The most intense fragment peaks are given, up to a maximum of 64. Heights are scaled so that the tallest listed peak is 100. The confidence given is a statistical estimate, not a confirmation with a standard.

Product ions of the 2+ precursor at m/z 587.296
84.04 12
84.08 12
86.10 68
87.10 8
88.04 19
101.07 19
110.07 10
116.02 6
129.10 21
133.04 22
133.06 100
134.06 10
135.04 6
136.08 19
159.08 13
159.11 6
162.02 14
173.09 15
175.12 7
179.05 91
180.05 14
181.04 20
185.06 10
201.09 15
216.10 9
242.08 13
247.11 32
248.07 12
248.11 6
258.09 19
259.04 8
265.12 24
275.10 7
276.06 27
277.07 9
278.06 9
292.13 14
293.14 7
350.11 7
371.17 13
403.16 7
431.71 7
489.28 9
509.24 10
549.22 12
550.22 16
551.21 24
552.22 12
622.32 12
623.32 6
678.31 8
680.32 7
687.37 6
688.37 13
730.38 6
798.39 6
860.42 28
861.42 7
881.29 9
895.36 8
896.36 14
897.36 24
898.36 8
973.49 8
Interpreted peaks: y5 at 680.32 | b2 +KF at 276.06 | b5 +M[Oxidation]AK at 622.32 | b7 +LC[Carbamidomethyl] at 895.36 | y7-NH3 at 881.29 | b2-H2O at 258.09 | a1 at 101.07 | Imm-L/I at 86.10 | b5 iso1 at 623.32
Peptide call: KFM[Oxidation]AKLC[Carbamidomethyl]M[Oxidation]L
Probability: 0.65
Measured neutral mass: 1172.577 Da

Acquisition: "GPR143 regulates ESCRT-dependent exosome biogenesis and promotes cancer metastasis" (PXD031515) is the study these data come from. The biological source of the sample is Homo sapiens. The experiment used Q Exactive as its mass spectrometer. Fragments were measured at unit resolution, so match them within 0.5 m/z.